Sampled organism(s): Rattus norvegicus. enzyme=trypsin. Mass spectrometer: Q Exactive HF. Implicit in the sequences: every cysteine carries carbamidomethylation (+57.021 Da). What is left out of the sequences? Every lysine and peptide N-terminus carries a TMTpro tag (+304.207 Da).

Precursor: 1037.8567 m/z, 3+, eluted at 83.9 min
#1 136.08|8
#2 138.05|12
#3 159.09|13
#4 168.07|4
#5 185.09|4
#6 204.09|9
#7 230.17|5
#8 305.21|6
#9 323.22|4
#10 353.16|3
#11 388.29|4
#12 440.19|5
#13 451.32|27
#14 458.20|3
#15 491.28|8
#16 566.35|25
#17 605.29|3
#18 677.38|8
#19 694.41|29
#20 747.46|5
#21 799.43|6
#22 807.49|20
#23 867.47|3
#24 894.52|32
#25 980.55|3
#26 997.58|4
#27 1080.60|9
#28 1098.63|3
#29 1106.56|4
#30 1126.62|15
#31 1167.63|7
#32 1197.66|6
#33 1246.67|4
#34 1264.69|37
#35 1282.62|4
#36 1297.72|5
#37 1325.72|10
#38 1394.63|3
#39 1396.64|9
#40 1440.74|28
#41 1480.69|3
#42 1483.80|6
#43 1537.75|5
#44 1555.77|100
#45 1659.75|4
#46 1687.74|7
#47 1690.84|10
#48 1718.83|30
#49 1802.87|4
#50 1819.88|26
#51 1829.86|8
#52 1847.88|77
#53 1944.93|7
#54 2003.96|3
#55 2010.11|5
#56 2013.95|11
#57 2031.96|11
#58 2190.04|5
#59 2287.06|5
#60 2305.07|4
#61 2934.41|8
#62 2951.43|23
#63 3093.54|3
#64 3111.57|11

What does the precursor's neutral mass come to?
The value is 3110.548 Da, the product of (m/z − 1.00728) and 3.

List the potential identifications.
1. FREFLEAQDDYEPSWSLQDK [99%]

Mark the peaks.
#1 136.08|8 [Imm-Y]
#2 138.05|12 [unassigned]
#3 159.09|13 [Imm-W]
#4 168.07|4 [unassigned]
#5 185.09|4 [int PS]
#6 204.09|9 [unassigned]
#7 230.17|5 [unassigned]
#8 305.21|6 [tag ion]
#9 323.22|4 [unassigned]
#10 353.16|3 [unassigned]
#11 388.29|4 [unassigned]
#12 440.19|5 [unassigned]
#13 451.32|27 [y1]
#14 458.20|3 [int PSWS]
#15 491.28|8 [unassigned]
#16 566.35|25 [y2]
#17 605.29|3 [unassigned]
#18 677.38|8 [y3-NH3]
#19 694.41|29 [y3]
#20 747.46|5 [unassigned]
#21 799.43|6 [unassigned]
#22 807.49|20 [y4]
#23 867.47|3 [b4-NH3]
#24 894.52|32 [y5]
#25 980.55|3 [b5-NH3]
#26 997.58|4 [b5]
#27 1080.60|9 [y6]
#28 1098.63|3 [a6]
#29 1106.56|4 [unassigned]
#30 1126.62|15 [b6]
#31 1167.63|7 [y7]
#32 1197.66|6 [b7]
#33 1246.67|4 [y8-H2O]
#34 1264.69|37 [y8]
#35 1282.62|4 [unassigned]
#36 1297.72|5 [a8]
#37 1325.72|10 [b8]
#38 1394.63|3 [unassigned]
#39 1396.64|9 [unassigned]
#40 1440.74|28 [b9]
#41 1480.69|3 [unassigned]
#42 1483.80|6 [unassigned]
#43 1537.75|5 [b10-H2O]
#44 1555.77|100 [b10]
#45 1659.75|4 [unassigned]
#46 1687.74|7 [unassigned]
#47 1690.84|10 [a11]
#48 1718.83|30 [b11]
#49 1802.87|4 [unassigned]
#50 1819.88|26 [a12]
#51 1829.86|8 [b12-H2O]
#52 1847.88|77 [b12]
#53 1944.93|7 [b13]
#54 2003.96|3 [a14]
#55 2010.11|5 [unassigned]
#56 2013.95|11 [b14-H2O]
#57 2031.96|11 [b14]
#58 2190.04|5 [unassigned]
#59 2287.06|5 [b16-H2O]
#60 2305.07|4 [b16]
#61 2934.41|8 [unassigned]
#62 2951.43|23 [unassigned]
#63 3093.54|3 [unassigned]
#64 3111.57|11 [prec]

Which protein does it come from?
ADP-ribosylation factor GTPase-activating protein 1 (Arfgap1, Q62848), residues 83 to 102.